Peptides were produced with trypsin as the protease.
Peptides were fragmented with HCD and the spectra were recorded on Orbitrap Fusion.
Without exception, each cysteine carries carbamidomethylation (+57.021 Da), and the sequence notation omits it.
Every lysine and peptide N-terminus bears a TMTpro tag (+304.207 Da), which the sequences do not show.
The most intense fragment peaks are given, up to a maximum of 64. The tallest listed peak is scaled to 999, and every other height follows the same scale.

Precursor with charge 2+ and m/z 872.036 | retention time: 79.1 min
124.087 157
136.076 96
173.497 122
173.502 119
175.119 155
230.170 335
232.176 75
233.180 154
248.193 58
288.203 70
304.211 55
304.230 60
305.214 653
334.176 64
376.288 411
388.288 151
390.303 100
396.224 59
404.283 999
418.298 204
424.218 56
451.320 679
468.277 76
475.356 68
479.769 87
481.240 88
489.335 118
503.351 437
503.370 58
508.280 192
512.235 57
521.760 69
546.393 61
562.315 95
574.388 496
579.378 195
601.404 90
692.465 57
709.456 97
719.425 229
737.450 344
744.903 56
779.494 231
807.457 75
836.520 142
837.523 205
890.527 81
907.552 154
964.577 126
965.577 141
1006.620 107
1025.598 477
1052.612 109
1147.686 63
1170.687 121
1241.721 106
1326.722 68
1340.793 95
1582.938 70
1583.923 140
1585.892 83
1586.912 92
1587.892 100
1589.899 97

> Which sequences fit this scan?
{"VVAYVQSLQK": 0.99}

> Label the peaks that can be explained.
Y immonium	136.076
whole tag	305.214
int VAY	334.176
a1	376.288
b1	404.283
y1	451.320
a2	475.356
b2	503.351
a3	546.393
b3	574.388
y2	579.378
y3	692.465
a4	709.456
b4	737.450
y4	779.494
b5	836.520
y5-NH3	890.527
y5	907.552
b6	964.577
b6 isotope	965.577
y6	1006.620

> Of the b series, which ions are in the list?
b1, b2, b3, b4, b5 and b6.

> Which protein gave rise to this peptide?
Geranylgeranyl transferase type-2 subunit beta (Rabggtb, Q08603), residues 119 to 128.

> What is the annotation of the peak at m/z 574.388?
At m/z 574.388 the ion is b3, which denotes the first 3 residues (VVA), charge 1+.

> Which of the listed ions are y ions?
y1, y2, y3, y4, y5 and y6.